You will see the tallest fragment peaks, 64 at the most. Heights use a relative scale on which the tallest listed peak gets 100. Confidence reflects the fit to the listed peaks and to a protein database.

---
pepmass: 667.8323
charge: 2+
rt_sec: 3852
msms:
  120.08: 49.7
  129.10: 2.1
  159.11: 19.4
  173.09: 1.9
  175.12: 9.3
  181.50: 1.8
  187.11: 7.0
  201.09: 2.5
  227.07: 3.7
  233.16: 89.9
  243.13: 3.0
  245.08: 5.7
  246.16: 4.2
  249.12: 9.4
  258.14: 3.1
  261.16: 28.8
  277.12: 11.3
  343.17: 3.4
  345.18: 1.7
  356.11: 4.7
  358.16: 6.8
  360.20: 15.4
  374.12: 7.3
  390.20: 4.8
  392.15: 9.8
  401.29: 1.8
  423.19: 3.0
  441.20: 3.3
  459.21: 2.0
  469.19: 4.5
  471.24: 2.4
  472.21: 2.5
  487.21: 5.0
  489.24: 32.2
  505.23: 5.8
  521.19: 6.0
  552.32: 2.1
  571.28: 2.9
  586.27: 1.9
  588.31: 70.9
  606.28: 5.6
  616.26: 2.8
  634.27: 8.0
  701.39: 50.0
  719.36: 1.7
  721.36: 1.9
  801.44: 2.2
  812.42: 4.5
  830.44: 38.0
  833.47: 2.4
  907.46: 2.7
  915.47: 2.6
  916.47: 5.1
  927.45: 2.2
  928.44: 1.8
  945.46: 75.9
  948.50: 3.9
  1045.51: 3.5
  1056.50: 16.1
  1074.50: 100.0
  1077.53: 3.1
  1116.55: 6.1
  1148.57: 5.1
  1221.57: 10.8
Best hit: LFEDEIVENAR, very high
Mods: none; Chemical formula: C58H91N15O21; Calculated mass: 1333.6514 Da; Explained intensity: 88%; Cleavages seen: 10 of 10; From protein: Uncharacterized protein (KIW84_015369, A0A9D5BQC6); Species: Pisum sativum; Precursor neutral mass: 1333.650 Da; Order not shown by the fragments: none
Peak labels: F immonium = 120.08; y1 = 175.12; ED-H2O internal = 227.07; a2 = 233.16; EI internal = 243.13; ED internal = 245.08; y2 = 246.16; FE-CO internal = 249.12; b2 = 261.16; FE internal = 277.12; y3-NH3 = 343.17; EDE-H2O internal = 356.11; DEI internal = 358.16; y3 = 360.20; EDE internal = 374.12; b3 = 390.20; FED internal = 392.15; y4-H2O = 471.24; y4-NH3 = 472.21; EDEI internal = 487.21; y4 = 489.24; b4 = 505.23; FEDE internal = 521.19; y5-NH3 = 571.28; y5 = 588.31; a5 = 606.28; b5-H2O = 616.26; b5 = 634.27; y6 = 701.39; y7-H2O = 812.42; y7 = 830.44; y8-H2O = 927.45; y8-NH3 = 928.44; y8 = 945.46; y9-H2O = 1056.50; y9 = 1074.50; y10 = 1221.57

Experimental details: The origin of the sample is Lathyrus oleraceus. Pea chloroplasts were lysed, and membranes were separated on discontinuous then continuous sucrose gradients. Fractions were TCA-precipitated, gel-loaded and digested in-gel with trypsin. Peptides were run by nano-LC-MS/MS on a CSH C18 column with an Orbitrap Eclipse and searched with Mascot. Sample conditions: material: chloroplast membrane fraction; extract: sucrose gradient membrane fraction, in-gel tryptic digest. enzyme=trypsin. The measurements were made on Orbitrap Eclipse.